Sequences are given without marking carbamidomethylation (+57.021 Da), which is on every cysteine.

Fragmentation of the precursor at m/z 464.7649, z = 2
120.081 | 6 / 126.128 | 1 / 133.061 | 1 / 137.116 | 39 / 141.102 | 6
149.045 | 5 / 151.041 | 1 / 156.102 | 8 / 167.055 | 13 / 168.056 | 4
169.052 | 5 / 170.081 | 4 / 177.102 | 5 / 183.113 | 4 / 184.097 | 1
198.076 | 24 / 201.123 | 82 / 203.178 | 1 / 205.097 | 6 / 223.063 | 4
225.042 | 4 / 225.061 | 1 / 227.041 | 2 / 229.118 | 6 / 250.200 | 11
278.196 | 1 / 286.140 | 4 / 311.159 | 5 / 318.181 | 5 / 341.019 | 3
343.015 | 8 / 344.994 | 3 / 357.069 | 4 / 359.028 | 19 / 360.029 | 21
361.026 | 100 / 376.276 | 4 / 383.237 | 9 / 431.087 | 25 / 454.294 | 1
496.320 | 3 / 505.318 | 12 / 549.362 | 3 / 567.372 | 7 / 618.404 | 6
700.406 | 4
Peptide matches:
1) DIGFIK[+8.0142]LD | weak
Neutral mass: 927.515 Da
Identified fragments:
120.081 | 6 <Imm-F> / 126.128 | 1 <unknown> / 133.061 | 1 <unknown> / 137.116 | 39 <unknown> / 141.102 | 6 <unknown>
149.045 | 5 <unknown> / 151.041 | 1 <unknown> / 156.102 | 8 <unknown> / 167.055 | 13 <unknown> / 168.056 | 4 <unknown>
169.052 | 5 <unknown> / 170.081 | 4 <unknown> / 177.102 | 5 <unknown> / 183.113 | 4 <unknown> / 184.097 | 1 <unknown>
198.076 | 24 <unknown> / 201.123 | 82 <a2> / 203.178 | 1 <unknown> / 205.097 | 6 <unknown> / 223.063 | 4 <unknown>
225.042 | 4 <unknown> / 225.061 | 1 <unknown> / 227.041 | 2 <unknown> / 229.118 | 6 <b2> / 250.200 | 11 <unknown>
278.196 | 1 <unknown> / 286.140 | 4 <b3> / 311.159 | 5 <unknown> / 318.181 | 5 <IGF internal> / 341.019 | 3 <unknown>
343.015 | 8 <unknown> / 344.994 | 3 <unknown> / 357.069 | 4 <unknown> / 359.028 | 19 <unknown> / 360.029 | 21 <unknown>
361.026 | 100 <unknown> / 376.276 | 4 <unknown> / 383.237 | 9 <y3> / 431.087 | 25 <unknown> / 454.294 | 1 <unknown>
496.320 | 3 <y4> / 505.318 | 12 <unknown> / 549.362 | 3 <unknown> / 567.372 | 7 <unknown> / 618.404 | 6 <unknown>
700.406 | 4 <y6>

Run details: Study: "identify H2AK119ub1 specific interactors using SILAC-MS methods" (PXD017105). The analysed material came from Homo sapiens. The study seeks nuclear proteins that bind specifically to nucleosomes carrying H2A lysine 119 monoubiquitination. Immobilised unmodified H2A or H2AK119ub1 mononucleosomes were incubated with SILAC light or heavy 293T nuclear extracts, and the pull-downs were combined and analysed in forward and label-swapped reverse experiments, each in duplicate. Sample details: strain: HEK293T; material: nuclear extract pull-down; extract: mononucleosome pull-down, in-gel digest; bait: H2AK119ub1 mononucleosome and unmodified H2A mononucleosome mixed. The peptides come from proteins digested with trypsin. How were the spectra acquired? On Q Exactive, using HCD.